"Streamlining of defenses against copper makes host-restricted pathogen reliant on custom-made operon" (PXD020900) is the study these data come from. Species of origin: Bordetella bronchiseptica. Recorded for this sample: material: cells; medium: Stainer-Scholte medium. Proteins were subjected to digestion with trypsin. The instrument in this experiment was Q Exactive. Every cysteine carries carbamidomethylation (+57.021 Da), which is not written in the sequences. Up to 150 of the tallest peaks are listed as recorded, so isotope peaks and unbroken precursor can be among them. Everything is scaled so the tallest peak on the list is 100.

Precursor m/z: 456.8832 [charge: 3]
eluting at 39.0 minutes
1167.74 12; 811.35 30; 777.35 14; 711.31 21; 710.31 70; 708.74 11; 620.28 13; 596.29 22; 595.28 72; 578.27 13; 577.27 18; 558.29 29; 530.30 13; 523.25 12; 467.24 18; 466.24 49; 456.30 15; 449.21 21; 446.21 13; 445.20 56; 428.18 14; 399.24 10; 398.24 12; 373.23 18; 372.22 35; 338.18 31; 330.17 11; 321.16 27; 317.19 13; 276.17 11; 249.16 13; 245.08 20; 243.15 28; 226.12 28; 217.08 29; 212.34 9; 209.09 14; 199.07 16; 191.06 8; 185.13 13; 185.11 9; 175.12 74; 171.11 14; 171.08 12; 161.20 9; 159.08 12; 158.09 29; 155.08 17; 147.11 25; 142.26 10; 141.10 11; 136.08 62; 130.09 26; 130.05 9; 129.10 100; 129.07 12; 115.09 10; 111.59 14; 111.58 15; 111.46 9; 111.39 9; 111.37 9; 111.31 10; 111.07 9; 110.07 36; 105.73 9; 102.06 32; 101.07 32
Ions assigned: 175.12 y1 | 595.28 y4 | 710.31 y5 | 136.08 Y immonium | 445.20 b4 | 466.24 y3 | 102.06 E immonium | 101.07 Q immonium | 338.18 y2 | 811.35 y6 | 158.09 y1-NH3 | 558.29 b5 | 217.08 internal TD | 226.12 b2-NH3 | 243.15 b2 | 321.16 y2-NH3 | 596.29 y4 isotope | 711.31 y5 isotope | 449.21 y3-NH3 | 245.08 internal DE | 577.27 y4-H2O | 199.07 internal TD-H2O | 428.18 b4-NH3 | 446.21 b4 isotope | 330.17 b3
Best candidate: NKSDITDEQYR
Reliability: 0.99
Chemical formula: C56H89N17O23
Calculated monoisotopic mass: 1367.6317 Da
Error: -2.9 ppm
Explained intensity: 55%
Cleavages seen: 9 of 10
Organism: Bordetella bronchiseptica
Measured neutral mass: 1367.628 Da
Stretches of unproven order: N1-K2